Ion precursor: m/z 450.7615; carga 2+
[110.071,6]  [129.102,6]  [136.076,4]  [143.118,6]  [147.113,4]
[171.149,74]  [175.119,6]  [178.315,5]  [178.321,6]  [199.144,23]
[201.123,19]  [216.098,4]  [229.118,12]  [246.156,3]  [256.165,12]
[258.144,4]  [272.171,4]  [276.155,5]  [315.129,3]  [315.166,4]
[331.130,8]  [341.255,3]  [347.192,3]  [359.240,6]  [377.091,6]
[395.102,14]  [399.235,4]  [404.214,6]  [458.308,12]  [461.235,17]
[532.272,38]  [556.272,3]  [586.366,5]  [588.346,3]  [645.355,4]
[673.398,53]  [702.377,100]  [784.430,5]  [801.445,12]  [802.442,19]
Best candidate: VVGIAGGAEK
Confidence: 0.99
Close rivals: none
Chemical formula: C39H69N11O13 | Calculated mass: 899.5076 Da | Precursor error: +0.9 ppm | Backbone bonds with an ion: 9 of 9 | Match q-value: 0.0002 | Residues the ladder does not order: none
Explained peaks:
mz,ion
702.377,y8
171.149,a2
532.272,y6
199.144,b2
461.235,y5
256.165,b3
801.445,y9
129.102,y1-H2O
404.214,y4
276.155,y2
645.355,y7
147.113,y1
258.144,y2-H2O
347.192,y3
315.129,internal GGAE

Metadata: Proteolysis was carried out with trypsin. Ion dissociation was performed by HCD.